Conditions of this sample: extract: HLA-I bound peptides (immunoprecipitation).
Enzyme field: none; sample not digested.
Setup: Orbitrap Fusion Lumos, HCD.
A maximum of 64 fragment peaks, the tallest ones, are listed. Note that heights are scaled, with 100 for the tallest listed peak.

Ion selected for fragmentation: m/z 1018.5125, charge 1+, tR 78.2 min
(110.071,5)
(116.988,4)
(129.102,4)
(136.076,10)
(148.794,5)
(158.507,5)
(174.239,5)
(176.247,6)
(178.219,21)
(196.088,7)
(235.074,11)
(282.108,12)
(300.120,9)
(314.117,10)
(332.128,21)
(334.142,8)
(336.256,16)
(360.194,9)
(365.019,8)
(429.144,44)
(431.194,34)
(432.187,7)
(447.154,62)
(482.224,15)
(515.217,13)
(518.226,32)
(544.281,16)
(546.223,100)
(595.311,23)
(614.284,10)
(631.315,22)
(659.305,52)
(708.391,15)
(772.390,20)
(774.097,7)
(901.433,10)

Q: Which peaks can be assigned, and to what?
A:
- b_3 +DPS, 300.120
- b_4 +M[+15.9949], 447.154
- b_5 +V, 546.223
- b_6 +I, 659.305
- b_7 +L, 772.390
- b_8 +E, 901.433
- b_4-H2O, 429.144
- b_5-CH4SO, 482.224
- b_6-CH4SO, 595.311
- b_7-CH4SO, 708.391
- a_5, 518.226
- a_6, 631.315
- internal SM[+15.9949], 235.074
- internal PSM[+15.9949]-H2O, 314.117
- internal PSM[+15.9949], 332.128
- internal SM[+15.9949]V, 334.142
- internal M[+15.9949]VI, 360.194
- internal PSM[+15.9949]V, 431.194
- internal PSM[+15.9949]VI, 544.281

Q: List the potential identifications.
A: DPSM[+15.9949]VILEV, probability 99%

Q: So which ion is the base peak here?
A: It is b_5 at m/z 546.223: the first 5 residues (DPSMV), charge 1+.

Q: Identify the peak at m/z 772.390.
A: What appears at m/z 772.390 is b_7, namely the first 7 residues (DPSMVIL), charge 1+.